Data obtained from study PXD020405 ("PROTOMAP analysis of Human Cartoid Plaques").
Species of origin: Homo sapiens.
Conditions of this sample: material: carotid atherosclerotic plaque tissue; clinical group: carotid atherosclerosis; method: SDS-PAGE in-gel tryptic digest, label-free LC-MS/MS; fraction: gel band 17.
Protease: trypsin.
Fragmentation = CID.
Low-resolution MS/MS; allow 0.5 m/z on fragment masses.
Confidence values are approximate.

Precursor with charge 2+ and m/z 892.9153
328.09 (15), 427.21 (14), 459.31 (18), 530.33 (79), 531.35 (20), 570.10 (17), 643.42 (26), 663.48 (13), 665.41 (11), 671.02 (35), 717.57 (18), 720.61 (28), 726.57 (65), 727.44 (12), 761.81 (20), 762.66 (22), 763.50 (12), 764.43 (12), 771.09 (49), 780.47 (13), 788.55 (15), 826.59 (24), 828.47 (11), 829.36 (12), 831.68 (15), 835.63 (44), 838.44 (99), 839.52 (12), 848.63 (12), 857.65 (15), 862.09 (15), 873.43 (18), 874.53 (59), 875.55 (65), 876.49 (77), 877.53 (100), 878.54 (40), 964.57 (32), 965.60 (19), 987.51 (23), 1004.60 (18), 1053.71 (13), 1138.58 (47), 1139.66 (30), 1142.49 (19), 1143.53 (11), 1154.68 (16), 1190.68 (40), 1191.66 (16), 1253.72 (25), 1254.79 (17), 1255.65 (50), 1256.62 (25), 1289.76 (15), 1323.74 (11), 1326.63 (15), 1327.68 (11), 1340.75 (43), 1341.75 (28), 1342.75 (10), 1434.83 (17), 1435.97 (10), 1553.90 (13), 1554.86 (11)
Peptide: DETVSDC[Propionamide]SPHIANIGR (prob. 90%)
Modified residues: propionamide on C7 | Chemical formula: C72H117N23O28S | Theoretical neutral mass: 1783.8159 Da | Matched intensity: 52% | Bonds covered: 12 of 15 | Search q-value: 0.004 | Measured neutral mass: 1783.816 Da
Fragment matches: 877.53: y8; 530.33: y5; 1255.65: b11; 771.09: y14++; 1138.58: y10; 835.63: y15++; 1340.75: y12; 878.54: y8 M+1; 671.02: y12++; 964.57: y9; 1139.66: y10 M+1; 1341.75: y12 M+1; 720.61: y13++; 643.42: y6; 1253.72: y11; 1256.62: b11 M+1; 826.59: y15-H2O++; 531.35: y5 M+1; 1142.49: b10; 965.60: y9 M+1; 459.31: y4; 570.10: y10++; 1254.79: y11 M+1; 328.09: b3-H2O; 1326.63: b12; 427.21: b4-H2O; 780.47: y7; 1327.68: b12 M+1; 1143.53: b10 M+1